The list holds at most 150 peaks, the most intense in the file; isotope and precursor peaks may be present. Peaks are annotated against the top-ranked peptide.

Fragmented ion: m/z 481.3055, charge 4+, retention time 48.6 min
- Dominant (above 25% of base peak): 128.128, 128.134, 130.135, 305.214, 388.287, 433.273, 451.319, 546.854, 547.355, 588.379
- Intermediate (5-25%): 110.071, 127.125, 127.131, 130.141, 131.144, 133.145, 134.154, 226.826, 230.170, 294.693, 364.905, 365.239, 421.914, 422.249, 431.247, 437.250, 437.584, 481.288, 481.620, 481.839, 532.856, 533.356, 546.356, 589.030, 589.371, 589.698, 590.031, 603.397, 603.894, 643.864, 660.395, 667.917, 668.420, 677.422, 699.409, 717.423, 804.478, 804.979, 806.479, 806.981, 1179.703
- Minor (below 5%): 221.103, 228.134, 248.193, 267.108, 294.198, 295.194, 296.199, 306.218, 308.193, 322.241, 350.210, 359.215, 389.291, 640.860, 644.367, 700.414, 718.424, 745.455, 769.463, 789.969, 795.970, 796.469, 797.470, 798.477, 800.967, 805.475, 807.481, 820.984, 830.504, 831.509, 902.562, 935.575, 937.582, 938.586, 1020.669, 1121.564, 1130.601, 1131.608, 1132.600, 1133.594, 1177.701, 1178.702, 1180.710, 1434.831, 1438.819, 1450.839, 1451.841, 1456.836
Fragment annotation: [(451.319, "y1 +K(+304.21)"), (588.379, "y2 +H"), (294.693, "y2++"), (717.423, "y3 +Q(+0.98)"), (359.215, "y3++"), (830.504, "y4 +L"), (433.273, "b1 +(+304.21)-Q"), (546.356, "b2 +L"), (660.395, "b3 +N"), (546.854, "b4++ +K(+304.21)"), (603.397, "b5++ +L"), (667.917, "b6++ +Q(+0.98)"), (699.409, "y3-H2O"), (228.134, "int LN"), (267.108, "int Q(+0.98)H"), (547.355, "int NK(+304.21)"), (110.071, "immonium H"), (305.214, "whole tag"), (127.125, "tag reporter"), (127.131, "tag reporter"), (128.128, "tag reporter"), (128.134, "tag reporter"), (130.135, "tag reporter"), (130.141, "tag reporter"), (131.144, "tag reporter"), (133.145, "tag reporter"), (134.154, "tag reporter"), (295.194, "y2++ iso1"), (306.218, "whole tag iso1"), (603.894, "b5++ iso1"), (668.420, "b6++ iso1"), (700.414, "y3-H2O iso1"), (718.424, "y3 iso1"), (831.509, "y4 iso1")]
Candidates:
1. (+304.21)-QLNK(+304.21)LQ(+0.98)HK(+304.21)	0.99
PTMs: a TMTpro tag on the N-terminus, a TMTpro tag on K4, deamidation on Q6 and a TMTpro tag on K8
Elemental formula: C68[13C]21H151N17[15N]6O22
Calculated mass: 1921.1931 Da
Precursor mass error: -0.1 ppm
Matched intensity: 63%
Bonds covered: 7 of 7
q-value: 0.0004
Residues whose order the peaks leave open: none

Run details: Protein cleavage by trypsin. Spectra were acquired on Orbitrap Fusion Lumos.